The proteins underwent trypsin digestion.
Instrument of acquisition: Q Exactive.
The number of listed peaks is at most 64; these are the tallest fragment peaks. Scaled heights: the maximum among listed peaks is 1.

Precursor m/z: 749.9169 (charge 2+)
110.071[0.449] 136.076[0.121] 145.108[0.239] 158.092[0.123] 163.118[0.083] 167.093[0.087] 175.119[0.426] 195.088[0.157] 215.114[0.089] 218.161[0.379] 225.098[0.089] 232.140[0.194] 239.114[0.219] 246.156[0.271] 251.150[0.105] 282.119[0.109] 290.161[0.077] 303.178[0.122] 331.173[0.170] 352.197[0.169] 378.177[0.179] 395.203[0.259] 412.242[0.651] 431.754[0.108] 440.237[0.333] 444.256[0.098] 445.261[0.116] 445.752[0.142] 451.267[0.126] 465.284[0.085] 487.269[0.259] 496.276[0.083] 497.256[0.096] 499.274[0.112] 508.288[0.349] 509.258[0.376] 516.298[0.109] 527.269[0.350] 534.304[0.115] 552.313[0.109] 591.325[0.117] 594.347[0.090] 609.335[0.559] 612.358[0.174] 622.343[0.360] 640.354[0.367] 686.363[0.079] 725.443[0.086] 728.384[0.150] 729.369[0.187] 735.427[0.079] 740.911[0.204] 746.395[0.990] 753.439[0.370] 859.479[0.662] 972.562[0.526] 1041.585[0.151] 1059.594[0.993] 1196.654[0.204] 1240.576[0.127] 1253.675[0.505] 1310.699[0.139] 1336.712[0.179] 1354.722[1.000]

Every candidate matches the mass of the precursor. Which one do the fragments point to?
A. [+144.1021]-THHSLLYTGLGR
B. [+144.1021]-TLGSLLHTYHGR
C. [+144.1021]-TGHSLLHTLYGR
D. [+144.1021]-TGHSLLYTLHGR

Answer: C
Matched b and y ions per candidate: 4 for A, 4 for B, 19 for C and 14 for D.

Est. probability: 99%
Peak labels: 110.071 [Imm-H] | 136.076 [Imm-Y] | 145.108 [tag ion] | 158.092 [y1-NH3] | 167.093 [int. GH-CO] | 175.119 [y1] | 195.088 [int. GH] | 215.114 [y2-NH3] | 218.161 [a1] | 225.098 [int. HS] | 232.140 [y2] | 239.114 [int. HT] | 246.156 [b1] | 251.150 [int. LH] | 282.119 [int. GHS] | 303.178 [b2] | 352.197 [int. LHT] | 378.177 [y3-NH3] | 395.203 [y3] | 412.242 [a3] | 440.237 [b3] | 445.752 [b7++] | 451.267 [int. HSLL] | 465.284 [int. LLHT] | 487.269 [b8-H2O++] | 496.276 [b8++] | 499.274 [a4] | 508.288 [y4] | 509.258 [b4-H2O] | 527.269 [b4] | 591.325 [y5-H2O] | 609.335 [y5] | 612.358 [a5] | 622.343 [b5-H2O] | 640.354 [b5] | 725.443 [a6] | 728.384 [y6-H2O] | 729.369 [y6-NH3] | 735.427 [b6-H2O] | 740.911 [p-H2O++] | 746.395 [y6] | 753.439 [b6] | 859.479 [y7] | 972.562 [y8] | 1041.585 [y9-H2O] | 1059.594 [y9] | 1196.654 [y10] | 1253.675 [y11]